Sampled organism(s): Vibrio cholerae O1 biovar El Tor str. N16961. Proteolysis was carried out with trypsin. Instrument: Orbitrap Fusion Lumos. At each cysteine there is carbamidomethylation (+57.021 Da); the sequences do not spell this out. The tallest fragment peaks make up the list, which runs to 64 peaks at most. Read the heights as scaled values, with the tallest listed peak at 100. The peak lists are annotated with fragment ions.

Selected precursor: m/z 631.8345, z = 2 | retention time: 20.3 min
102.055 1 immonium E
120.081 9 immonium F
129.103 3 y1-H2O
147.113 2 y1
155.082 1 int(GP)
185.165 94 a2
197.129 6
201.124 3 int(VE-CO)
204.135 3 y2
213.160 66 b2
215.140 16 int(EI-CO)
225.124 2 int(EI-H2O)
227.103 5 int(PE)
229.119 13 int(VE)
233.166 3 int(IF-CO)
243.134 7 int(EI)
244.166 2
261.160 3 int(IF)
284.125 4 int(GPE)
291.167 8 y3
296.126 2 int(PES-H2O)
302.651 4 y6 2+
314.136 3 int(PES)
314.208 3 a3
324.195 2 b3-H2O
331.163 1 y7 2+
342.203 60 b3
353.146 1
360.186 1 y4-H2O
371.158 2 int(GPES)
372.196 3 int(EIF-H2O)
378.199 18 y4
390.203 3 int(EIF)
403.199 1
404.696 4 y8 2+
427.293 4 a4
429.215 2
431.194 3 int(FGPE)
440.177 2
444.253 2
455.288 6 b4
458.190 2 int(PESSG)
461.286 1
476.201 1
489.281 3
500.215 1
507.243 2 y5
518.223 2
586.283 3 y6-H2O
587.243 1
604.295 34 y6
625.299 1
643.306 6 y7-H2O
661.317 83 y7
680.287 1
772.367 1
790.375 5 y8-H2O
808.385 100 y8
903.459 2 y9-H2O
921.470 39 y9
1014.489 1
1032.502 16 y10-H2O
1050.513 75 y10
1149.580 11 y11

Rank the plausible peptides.
IVEIFGPESSGK
Chance of being right: 99%

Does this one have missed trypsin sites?
Zero.

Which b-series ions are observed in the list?
b2, b3 and b4.

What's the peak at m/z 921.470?
m/z 921.470 is assigned as y9, that is, the last 9 residues (IFGPESSGK), charge 1+.